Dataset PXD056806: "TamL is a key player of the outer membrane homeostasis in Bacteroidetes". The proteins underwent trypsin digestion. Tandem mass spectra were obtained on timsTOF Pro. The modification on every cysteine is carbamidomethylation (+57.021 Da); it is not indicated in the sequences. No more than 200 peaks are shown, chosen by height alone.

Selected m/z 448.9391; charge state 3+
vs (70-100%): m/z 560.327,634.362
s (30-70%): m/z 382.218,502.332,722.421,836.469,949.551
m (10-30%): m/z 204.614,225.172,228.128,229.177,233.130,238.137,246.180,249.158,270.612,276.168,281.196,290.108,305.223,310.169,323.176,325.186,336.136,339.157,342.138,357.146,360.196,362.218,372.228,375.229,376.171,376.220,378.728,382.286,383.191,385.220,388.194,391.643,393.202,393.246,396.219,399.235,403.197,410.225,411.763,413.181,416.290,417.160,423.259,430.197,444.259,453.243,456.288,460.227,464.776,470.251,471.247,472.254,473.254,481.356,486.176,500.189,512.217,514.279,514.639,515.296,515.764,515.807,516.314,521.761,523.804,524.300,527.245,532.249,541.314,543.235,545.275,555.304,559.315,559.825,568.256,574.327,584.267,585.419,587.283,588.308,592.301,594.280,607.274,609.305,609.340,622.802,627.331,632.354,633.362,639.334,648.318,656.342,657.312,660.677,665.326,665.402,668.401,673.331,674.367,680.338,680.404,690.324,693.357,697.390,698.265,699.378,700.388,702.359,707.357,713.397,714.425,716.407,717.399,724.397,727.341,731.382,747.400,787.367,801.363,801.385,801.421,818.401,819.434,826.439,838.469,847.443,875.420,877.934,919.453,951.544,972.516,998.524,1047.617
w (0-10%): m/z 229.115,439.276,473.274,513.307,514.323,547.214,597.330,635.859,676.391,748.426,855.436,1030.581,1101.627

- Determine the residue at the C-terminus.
  Lysine, written K.

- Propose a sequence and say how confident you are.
  VKAPINGYINKK - 99%

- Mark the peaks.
  281.196 [b3-H2O] | 372.228 [y3-NH3] | 410.225 [y7-NH3++] | 502.332 [y4] | 515.296 [y9-NH3++] | 523.804 [y9++] | 559.315 [y10++] | 665.402 [y5] | 680.404 [b7] | 722.421 [y6] | 819.434 [y7-NH3] | 826.439 [b8-NH3] | 836.469 [y7] | 949.551 [y8]

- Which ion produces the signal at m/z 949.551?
  The signal at m/z 949.551 is annotated y8: the last 8 residues (INGYINKK), charge 1+.